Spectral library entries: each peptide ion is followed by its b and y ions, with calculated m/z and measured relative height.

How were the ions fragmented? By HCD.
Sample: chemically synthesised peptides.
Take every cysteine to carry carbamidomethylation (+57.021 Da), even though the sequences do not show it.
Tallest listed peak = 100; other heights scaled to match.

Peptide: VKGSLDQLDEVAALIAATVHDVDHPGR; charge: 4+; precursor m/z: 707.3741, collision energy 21
543.277; 15 b10++
548.294; 8 y16+++
566.778; 15 y10++
592.812; 15 b11++
602.297; 38 y11++
628.330; 15 b12++
637.815; 69 y12++
663.849; 31 b13++
694.357; 100 y13++
720.391; 31 b14++
750.900; 46 y14++
776.933; 15 b15++
786.418; 46 y15++
812.451; 8 b16++
821.937; 46 y16++

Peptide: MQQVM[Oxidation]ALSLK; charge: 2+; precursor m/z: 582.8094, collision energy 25
147.113; 7 y1+
260.106; 57 b2+
260.197; 4 y2+
347.229; 16 y3+
388.165; 18 b3+
453.260; 7 y8++
460.313; 4 y4+
487.233; 7 b4+
517.289; 17 y9++
531.350; 10 y5+
634.269; 3 b5+
678.385; 23 y6+
705.306; 3 b6+
777.454; 35 y7+
818.390; 7 b7+
905.512; 100 y8+
1033.571; 9 y9+

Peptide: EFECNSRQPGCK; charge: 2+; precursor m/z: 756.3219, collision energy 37
147.113; 26 y1+
277.118; 31 b2+
307.143; 55 y2+
364.165; 25 y3+
406.161; 10 b3+
461.218; 100 y4+
553.745; 12 y9++
618.266; 18 y10++
691.801; 14 y11++
745.377; 12 y6+
832.409; 24 y7+
923.368; 32 b7+
946.452; 38 y8+
1051.426; 21 b8+
1106.483; 54 y9+
1235.526; 33 y10+
1365.531; 13 b11+

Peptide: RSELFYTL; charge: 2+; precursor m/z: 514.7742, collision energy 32
132.102; 29 y1+
233.150; 41 y2+
244.140; 1 b2+
373.183; 9 b3+
449.227; 5 b7++
486.267; 31 b4+
633.336; 100 b5+
796.399; 71 b6+
897.446; 21 b7+

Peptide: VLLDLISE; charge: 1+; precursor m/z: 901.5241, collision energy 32
213.160; 34 b2+
235.092; 7 y2+
326.244; 14 b3+
348.177; 2 y3+
441.271; 100 b4+
461.261; 1 y4+
554.355; 49 b5+
667.439; 5 b6+
754.471; 2 b7+

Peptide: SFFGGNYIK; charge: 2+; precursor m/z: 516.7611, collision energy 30
147.113; 5 y1+
235.108; 32 b2+
260.197; 4 y2+
382.176; 1 b3+
399.711; 9 y7++
423.260; 3 y3+
594.325; 9 y5+
651.346; 56 y6+
798.414; 100 y7+

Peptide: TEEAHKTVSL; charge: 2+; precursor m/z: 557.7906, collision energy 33
110.071; 11 imm(H)
132.102; 24 y1+
219.134; 83 y2+
231.098; 100 b2+
318.202; 3 y3+
342.706; 12 y6++
360.140; 30 b3+
378.224; 10 y7++
399.193; 8 b7++
431.177; 5 b4+
442.745; 16 y8++
448.727; 12 b8++
492.243; 17 b9++
507.267; 12 y9++
547.345; 33 y5+
568.236; 18 b5+
684.404; 37 y6+
696.331; 25 b6+
755.441; 26 y7+
797.379; 23 b7+
884.484; 36 y8+
896.447; 22 b8+
983.479; 5 b9+
1013.526; 2 y9+

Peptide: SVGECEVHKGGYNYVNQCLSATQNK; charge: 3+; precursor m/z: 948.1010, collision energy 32
147.113; 17 y1+
187.108; 67 b2+
244.129; 47 b3+
261.156; 53 y2+
373.172; 17 b4+
389.214; 27 y3+
490.262; 70 y4+
561.299; 40 y5+
648.331; 100 y6+
662.245; 7 b6+
709.312; 13 b13++
761.415; 50 y7+
790.844; 13 b14++
840.378; 27 b15++
897.399; 17 b16++
898.372; 37 b8+
921.446; 73 y8+
961.429; 7 b17++
972.965; 10 y17++
1026.467; 13 b9+
1041.495; 10 y18++
1049.504; 27 y9+
1163.547; 90 y10+
1227.544; 10 b22++
1262.616; 30 y11+
1303.574; 13 b12+
1417.616; 10 b13+
1425.679; 7 y12+

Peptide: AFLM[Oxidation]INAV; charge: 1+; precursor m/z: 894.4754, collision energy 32
219.113; 33 b2+
303.166; 6 y3+
332.197; 100 b3+
416.250; 3 y4+
479.232; 100 b4+
563.286; 4 y5+
592.316; 19 b5+
676.370; 2 y6+
706.359; 8 b6+
777.396; 11 b7+

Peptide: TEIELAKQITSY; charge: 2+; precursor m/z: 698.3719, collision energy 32
182.081; 40 y1+
231.098; 100 b2+
269.113; 47 y2+
344.182; 19 b3+
370.161; 9 y3+
457.253; 4 b8++
473.224; 20 b4+
564.319; 2 b10++
586.308; 7 b5+
657.345; 11 b6+
739.398; 13 y6+
785.440; 5 b7+
810.436; 20 y7+
913.499; 26 b8+
923.520; 15 y8+
1026.583; 14 b9+
1052.562; 14 y9+
1127.631; 3 b10+
1165.646; 6 y10+

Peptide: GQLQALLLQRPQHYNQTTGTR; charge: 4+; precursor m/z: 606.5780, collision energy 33
175.119; 15 y1+
186.087; 100 b2+
299.171; 16 b3+
333.188; 4 y3+
434.236; 10 y4+
535.283; 14 y5+
539.257; 9 y9++
549.642; 2 b14+++
567.292; 11 y14+++
604.987; 24 y15+++
611.351; 2 b6+
630.343; 2 b16+++
642.682; 18 y16+++
651.813; 7 y11++
663.342; 13 y6+
666.361; 39 y17+++
697.708; 13 b18+++
709.047; 11 y18+++
729.863; 18 y12++
746.742; 7 y19+++
777.385; 27 y7+
793.893; 43 y13++
850.435; 85 y14++
906.977; 77 y15++
940.448; 14 y8+
963.519; 41 y16++
999.037; 72 y17++
1063.067; 2 y18++
1077.507; 2 y9+
1205.566; 3 y10+
1302.619; 6 y11+

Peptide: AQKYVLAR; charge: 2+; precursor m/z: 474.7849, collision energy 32
175.119; 29 y1+
200.103; 21 b2+
246.156; 8 y2+
328.198; 2 b3+
359.240; 16 y3+
375.237; 12 y6++
439.266; 3 y7++
458.309; 46 y4+
491.261; 7 b4+
621.372; 100 y5+
749.467; 76 y6+
774.451; 1 b7+

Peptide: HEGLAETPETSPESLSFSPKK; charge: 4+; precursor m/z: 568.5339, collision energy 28
147.113; 7 y1+
267.109; 13 b2+
275.208; 2 y2+
303.684; 1 y5++
319.151; 4 b6++
324.130; 3 b3+
347.200; 6 y6++
369.674; 12 b7++
372.261; 14 y3+
403.742; 5 y7++
437.214; 21 b4+
447.258; 5 y8++
459.293; 15 y4+
508.251; 39 b5+
511.931; 68 y14+++
545.614; 6 y15+++
560.306; 29 y10++
603.822; 11 y11++
606.361; 17 y5+
637.294; 88 b6+
654.346; 17 y12++
693.393; 46 y6+
718.867; 12 y13++
738.342; 42 b7+
767.393; 100 y14++
806.477; 6 y7+
817.917; 6 y15++
893.509; 11 y8+
1022.552; 3 y9+
1119.604; 17 y10+
1206.636; 4 y11+
1307.684; 7 y12+

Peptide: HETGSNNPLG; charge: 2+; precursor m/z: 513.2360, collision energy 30
189.123; 2 y2+
267.109; 3 b2+
286.176; 21 y3+
313.630; 1 b6++
370.652; 41 b7++
419.178; 11 b8++
425.178; 3 b4+
512.210; 3 b5+
626.253; 13 b6+
740.296; 100 b7+